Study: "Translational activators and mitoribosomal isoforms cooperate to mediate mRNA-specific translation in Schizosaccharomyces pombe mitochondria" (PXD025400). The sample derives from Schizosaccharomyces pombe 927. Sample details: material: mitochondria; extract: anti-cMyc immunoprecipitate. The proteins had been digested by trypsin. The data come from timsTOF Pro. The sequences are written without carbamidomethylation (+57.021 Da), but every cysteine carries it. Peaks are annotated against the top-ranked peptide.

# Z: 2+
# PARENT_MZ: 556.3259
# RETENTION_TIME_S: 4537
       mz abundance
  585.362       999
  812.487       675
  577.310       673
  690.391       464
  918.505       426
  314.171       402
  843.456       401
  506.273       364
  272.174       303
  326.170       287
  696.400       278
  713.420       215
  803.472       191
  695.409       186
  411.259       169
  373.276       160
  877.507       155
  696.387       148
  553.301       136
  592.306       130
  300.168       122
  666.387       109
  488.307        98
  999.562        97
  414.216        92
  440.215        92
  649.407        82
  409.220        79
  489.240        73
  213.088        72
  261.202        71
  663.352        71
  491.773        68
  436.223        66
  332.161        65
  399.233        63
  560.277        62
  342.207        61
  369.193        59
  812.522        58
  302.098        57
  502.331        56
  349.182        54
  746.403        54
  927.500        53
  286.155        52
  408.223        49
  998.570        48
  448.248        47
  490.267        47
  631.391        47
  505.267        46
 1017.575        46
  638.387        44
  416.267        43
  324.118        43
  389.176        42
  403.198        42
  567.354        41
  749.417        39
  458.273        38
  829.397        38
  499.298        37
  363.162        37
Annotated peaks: y3 +LIK 373.28; y4 +D 488.31; y5 +P 585.36; y6 +Q 713.42; y7 +V 812.49; y8 +W 998.57; b2 +LW 300.17; b3 +V 399.23; y5-H2O 567.35; y6-H2O 695.41; y6-NH3 696.39; a2 272.17; int PDL 326.17; int WVQ 414.22; int VQPD 440.22
Proposed peptides:
  LWVQPDLIK, probability 99%
Mods: none
Formula: C54H86N12O13
Monoisotopic mass: 1110.6437 Da
Mass error: -5.8 ppm